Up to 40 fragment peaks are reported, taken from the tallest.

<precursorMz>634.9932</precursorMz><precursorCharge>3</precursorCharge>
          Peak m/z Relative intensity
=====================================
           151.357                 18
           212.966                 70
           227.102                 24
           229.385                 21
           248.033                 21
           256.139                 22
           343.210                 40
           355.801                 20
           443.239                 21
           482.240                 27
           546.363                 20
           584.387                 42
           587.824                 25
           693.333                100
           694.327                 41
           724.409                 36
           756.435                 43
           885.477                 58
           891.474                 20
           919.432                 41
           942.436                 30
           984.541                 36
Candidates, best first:
  (+27.99)-ARPEPNPEVEGDLKPAR [85%]
Modifications: formylation on the N-terminus | Molecular formula: C81H131N25O28 | Monoisotopic mass: 1901.9595 Da | Mass error: -0.9 ppm | Bonds covered: 8 of 16 | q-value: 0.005 | Protein: NADH dehydrogenase [ubiquinone] 1 alpha subcomplex subunit 8 (NDUFA8, P42029) | Organism: Bos taurus | Measured neutral mass: 1901.958 Da | Order not fixed by the main ion series: A1-R2, P3-E4, P5-N6, P7-E8, G11-D12, L13-K14, P15-R17
Assignments: 693.333 -> b6, 885.477 -> y8, 756.435 -> y7, 584.387 -> y5, 919.432 -> b8, 343.210 -> y3, 984.541 -> y9, 482.240 -> b4, 227.102 -> internal PE, 256.139 -> b2, 443.239 -> y8²⁺

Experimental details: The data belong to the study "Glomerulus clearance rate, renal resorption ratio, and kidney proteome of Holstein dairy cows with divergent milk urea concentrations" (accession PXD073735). Derived from Bos taurus. Sample details: strain: German Holstein; material: kidney cortex and medulla; medium: total mixed ration, 15% crude protein. Peptides were produced with trypsin as the protease. The measurements were made on Q Exactive HF.